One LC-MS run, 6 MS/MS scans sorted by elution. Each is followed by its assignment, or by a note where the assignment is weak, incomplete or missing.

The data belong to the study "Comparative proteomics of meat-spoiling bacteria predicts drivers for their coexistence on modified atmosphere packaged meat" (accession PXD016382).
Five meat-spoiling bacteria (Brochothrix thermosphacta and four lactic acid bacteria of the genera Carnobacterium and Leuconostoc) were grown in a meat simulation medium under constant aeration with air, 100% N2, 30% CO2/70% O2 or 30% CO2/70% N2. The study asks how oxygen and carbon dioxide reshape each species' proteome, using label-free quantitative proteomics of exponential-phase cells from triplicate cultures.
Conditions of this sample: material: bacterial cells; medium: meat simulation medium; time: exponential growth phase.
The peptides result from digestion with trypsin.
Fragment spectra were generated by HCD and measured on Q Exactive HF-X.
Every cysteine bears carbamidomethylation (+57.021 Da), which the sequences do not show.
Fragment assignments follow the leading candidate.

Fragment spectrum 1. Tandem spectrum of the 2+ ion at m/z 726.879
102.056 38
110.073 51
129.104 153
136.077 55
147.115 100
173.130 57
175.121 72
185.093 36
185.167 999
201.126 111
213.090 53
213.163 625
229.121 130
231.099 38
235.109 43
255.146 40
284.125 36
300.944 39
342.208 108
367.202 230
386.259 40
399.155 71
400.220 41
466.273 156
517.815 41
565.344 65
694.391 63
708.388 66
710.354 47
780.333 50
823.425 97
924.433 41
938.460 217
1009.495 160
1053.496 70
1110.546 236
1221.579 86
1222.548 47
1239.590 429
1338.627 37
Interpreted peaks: 102.056 [immonium E]; 129.104 [y(1)-H2O]; 136.077 [immonium Y]; 147.115 [y(1)]; 185.167 [a(2)]; 201.126 [internal-VE-CO]; 213.090 [internal-ET-H2O]; 213.163 [b(2)]; 229.121 [internal-VE]; 231.099 [internal-ET]; 342.208 [b(3)]; 367.202 [y(3)]; 466.273 [y(4)]; 565.344 [y(5)]; 694.391 [y(6)]; 823.425 [y(7)]; 938.460 [y(8)]; 1009.495 [y(9)]; 1110.546 [y(10)]; 1221.579 [y(11)-H2O]; 1239.590 [y(11)]
Putative peptide: IVETADEEVVGYK via the M+1 peak
Confidence in the match: 99%
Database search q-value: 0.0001
Source protein: Uncharacterized protein (RAK27_04780, A0AAW9JR22)
Measured neutral mass: 1451.743 Da (M+1 peak)

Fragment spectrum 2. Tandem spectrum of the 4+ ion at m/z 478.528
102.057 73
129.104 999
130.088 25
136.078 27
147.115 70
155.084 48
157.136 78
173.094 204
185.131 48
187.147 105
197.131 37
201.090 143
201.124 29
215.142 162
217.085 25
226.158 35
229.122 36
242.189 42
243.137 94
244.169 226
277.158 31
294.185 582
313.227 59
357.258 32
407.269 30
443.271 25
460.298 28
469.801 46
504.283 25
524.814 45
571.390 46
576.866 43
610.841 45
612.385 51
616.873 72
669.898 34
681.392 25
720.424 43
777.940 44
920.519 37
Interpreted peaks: 102.057 [immonium E]; 129.104 [y(1)-H2O]; 130.088 [y(1)-NH3]; 147.115 [y(1)]; 215.142 [a(2)]; 243.137 [b(2)]; 469.801 [y(8) 2+]; 576.866 [y(10) 2+]; 612.385 [y(11) 2+]; 669.898 [y(12) 2+]; 720.424 [y(13) 2+]; 777.940 [y(14) 2+]
Putative peptide: LELDTDATLHQITALKK via the M+1 peak
Confidence in the match: 99%
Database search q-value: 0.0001
Source protein: Replication initiation control protein YabA (yabA, A0AAW9K5B2)
Measured neutral mass: 1910.083 Da (M+1 peak)

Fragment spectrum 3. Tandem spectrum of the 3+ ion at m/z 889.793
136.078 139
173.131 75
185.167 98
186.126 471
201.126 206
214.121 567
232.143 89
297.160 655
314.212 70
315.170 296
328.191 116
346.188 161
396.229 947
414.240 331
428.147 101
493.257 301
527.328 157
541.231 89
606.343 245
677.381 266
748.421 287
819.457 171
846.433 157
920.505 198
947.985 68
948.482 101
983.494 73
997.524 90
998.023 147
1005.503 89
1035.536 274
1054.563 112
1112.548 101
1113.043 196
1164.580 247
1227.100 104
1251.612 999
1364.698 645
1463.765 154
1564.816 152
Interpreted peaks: 428.147 [b(4)-H2O]; 541.231 [b(5)-H2O]; 846.433 [y(8)]; 947.985 [y(18) 2+]; 948.482 [y(18) 2+ iso1]; 983.494 [y(9)]; 997.524 [y(19) 2+]; 998.023 [y(19) 2+ iso1]; 1251.612 [b(24)-NH3 2+]; 1463.765 [y(14)-NH3]
Putative peptide: ENDSIIVDGLEGDVIIHPEASDVTK via the M+2 peak
Confidence in the match: 60%
Competing matches: anything else - 40%
Measured neutral mass: 2666.357 Da (M+2 peak)

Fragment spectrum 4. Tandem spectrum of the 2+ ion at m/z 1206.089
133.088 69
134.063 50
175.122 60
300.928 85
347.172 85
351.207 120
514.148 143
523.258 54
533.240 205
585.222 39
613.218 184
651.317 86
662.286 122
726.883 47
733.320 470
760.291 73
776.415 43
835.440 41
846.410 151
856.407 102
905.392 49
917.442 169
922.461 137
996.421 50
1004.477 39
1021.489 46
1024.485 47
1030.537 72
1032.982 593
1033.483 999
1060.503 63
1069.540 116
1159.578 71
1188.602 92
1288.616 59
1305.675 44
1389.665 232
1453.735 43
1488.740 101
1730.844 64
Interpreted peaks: 175.122 [y(1)]; 347.172 [y(3)]; 533.240 [b(5)]; 662.286 [y(6)]; 733.320 [y(7)]; 846.410 [y(8)]; 905.392 [b(8)-NH3]; 917.442 [y(9)]; 1004.477 [b(9)-NH3]; 1021.489 [b(9)]; 1030.537 [y(10)]; 1159.578 [y(11)]; 1288.616 [y(12)]; 1389.665 [y(13)]; 1488.740 [y(14)]; 1730.844 [y(16)]
Putative peptide: VTTCAFNQVTEELAIAEGEGDR via the M+1 peak
Confidence in the match: 99%
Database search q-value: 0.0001
Source protein: ASCH domain-containing protein (RAK27_02920, A0AAW9K1E6)
Measured neutral mass: 2410.163 Da (M+1 peak)

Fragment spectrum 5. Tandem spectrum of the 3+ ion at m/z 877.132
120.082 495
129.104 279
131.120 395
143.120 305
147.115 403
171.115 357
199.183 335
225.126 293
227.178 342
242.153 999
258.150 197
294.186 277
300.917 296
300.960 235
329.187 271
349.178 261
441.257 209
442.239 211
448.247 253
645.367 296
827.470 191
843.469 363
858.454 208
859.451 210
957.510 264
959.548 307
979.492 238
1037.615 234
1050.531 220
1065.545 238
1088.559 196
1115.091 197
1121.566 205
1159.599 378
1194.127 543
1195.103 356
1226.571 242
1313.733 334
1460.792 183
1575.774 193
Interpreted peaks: 129.104 [y(1)-H2O]; 147.115 [y(1)]; 225.126 [b(2)-NH3]; 242.153 [b(2)]; 258.150 [internal-SAV]; 329.187 [b(3)]; 442.239 [internal-VLND]; 645.367 [y(6)]; 843.469 [y(8)]; 957.510 [y(9)]; 1065.545 [y(20) 2+]; 1088.559 [y(10)]; 1115.091 [y(21) 2+]; 1159.599 [y(11)]; 1194.127 [y(23) 2+]; 1575.774 [y(15)]
Putative peptide: IQSAVLNDVIMDAVAMNPTPTDKGK via the M+1 peak
Confidence in the match: 90%
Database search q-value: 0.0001
Measured neutral mass: 2628.374 Da (M+1 peak)

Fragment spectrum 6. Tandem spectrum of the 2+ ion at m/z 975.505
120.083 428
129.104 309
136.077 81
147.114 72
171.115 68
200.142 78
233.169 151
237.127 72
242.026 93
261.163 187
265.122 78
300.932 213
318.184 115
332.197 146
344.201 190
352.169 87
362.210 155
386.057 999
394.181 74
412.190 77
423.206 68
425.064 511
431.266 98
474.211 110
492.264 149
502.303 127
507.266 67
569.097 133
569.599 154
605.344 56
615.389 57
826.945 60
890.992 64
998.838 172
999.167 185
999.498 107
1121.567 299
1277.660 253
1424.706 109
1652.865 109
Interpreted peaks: 120.083 [immonium F]; 129.104 [y(1)-H2O]; 136.077 [immonium Y]; 147.114 [y(1)]; 233.169 [a(2)]; 261.163 [b(2)]; 332.197 [y(3)]; 344.201 [b(3)-H2O]; 362.210 [b(3)]; 394.181 [internal-FTY-H2O]; 412.190 [internal-FTY]; 431.266 [y(4)]; 502.303 [y(5)]; 507.266 [b(4)-H2O]; 615.389 [y(6)]; 1121.567 [y(10)]; 1277.660 [y(12)]; 1424.706 [y(13)]
Putative peptide: IFTYFGVFEDDIAVGQK via the M+1 peak
Confidence in the match: 99%
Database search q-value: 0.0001
Source protein: LacI family DNA-binding transcriptional regulator (RAK27_02510, A0AAW9K2I6)
Measured neutral mass: 1948.995 Da (M+1 peak)